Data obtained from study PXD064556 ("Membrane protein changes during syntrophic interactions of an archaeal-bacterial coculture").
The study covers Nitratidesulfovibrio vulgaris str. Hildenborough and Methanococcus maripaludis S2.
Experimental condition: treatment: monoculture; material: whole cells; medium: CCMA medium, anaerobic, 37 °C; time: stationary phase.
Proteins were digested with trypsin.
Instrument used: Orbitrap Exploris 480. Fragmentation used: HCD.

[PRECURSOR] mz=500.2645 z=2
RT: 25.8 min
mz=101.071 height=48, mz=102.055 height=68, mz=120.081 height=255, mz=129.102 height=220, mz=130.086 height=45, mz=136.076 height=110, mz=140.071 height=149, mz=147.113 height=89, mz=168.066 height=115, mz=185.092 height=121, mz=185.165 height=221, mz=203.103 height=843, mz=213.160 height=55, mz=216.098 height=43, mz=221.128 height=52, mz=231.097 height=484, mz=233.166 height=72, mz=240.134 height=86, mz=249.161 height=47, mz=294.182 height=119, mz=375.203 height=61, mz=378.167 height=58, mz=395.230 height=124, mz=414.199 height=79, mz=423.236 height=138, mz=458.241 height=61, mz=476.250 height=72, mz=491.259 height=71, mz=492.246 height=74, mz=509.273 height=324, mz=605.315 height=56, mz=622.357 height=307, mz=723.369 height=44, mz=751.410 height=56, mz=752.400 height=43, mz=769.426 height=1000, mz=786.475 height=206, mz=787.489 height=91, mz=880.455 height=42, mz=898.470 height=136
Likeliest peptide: TEFINTFK (99%)
Calculated mass: 998.5073 Da; Precursor mass error: +7.1 ppm; Backbone bonds with an ion: 7 of 7; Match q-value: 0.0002; Taxon: Methanococcus maripaludis; Precursor neutral mass: 998.514 Da; Residues the ladder does not order: none
Fragment annotation:
mz=101.071 height=48 ann=none, mz=102.055 height=68 ann=Imm-E, mz=120.081 height=255 ann=Imm-F, mz=129.102 height=220 ann=y1-H2O, mz=130.086 height=45 ann=y1-NH3, mz=136.076 height=110 ann=none, mz=140.071 height=149 ann=none, mz=147.113 height=89 ann=y1, mz=168.066 height=115 ann=none, mz=185.092 height=121 ann=none, mz=185.165 height=221 ann=none, mz=203.103 height=843 ann=a2, mz=213.160 height=55 ann=none, mz=216.098 height=43 ann=NT internal, mz=221.128 height=52 ann=none, mz=231.097 height=484 ann=b2, mz=233.166 height=72 ann=none, mz=240.134 height=86 ann=none, mz=249.161 height=47 ann=none, mz=294.182 height=119 ann=y2, mz=375.203 height=61 ann=FIN internal, mz=378.167 height=58 ann=b3, mz=395.230 height=124 ann=y3, mz=414.199 height=79 ann=none, mz=423.236 height=138 ann=none, mz=458.241 height=61 ann=none, mz=476.250 height=72 ann=FINT internal, mz=491.259 height=71 ann=y4-H2O, mz=492.246 height=74 ann=y4-NH3, mz=509.273 height=324 ann=y4, mz=605.315 height=56 ann=none, mz=622.357 height=307 ann=y5, mz=723.369 height=44 ann=none, mz=751.410 height=56 ann=y6-H2O, mz=752.400 height=43 ann=y6-NH3, mz=769.426 height=1000 ann=y6, mz=786.475 height=206 ann=none, mz=787.489 height=91 ann=none, mz=880.455 height=42 ann=y7-H2O, mz=898.470 height=136 ann=y7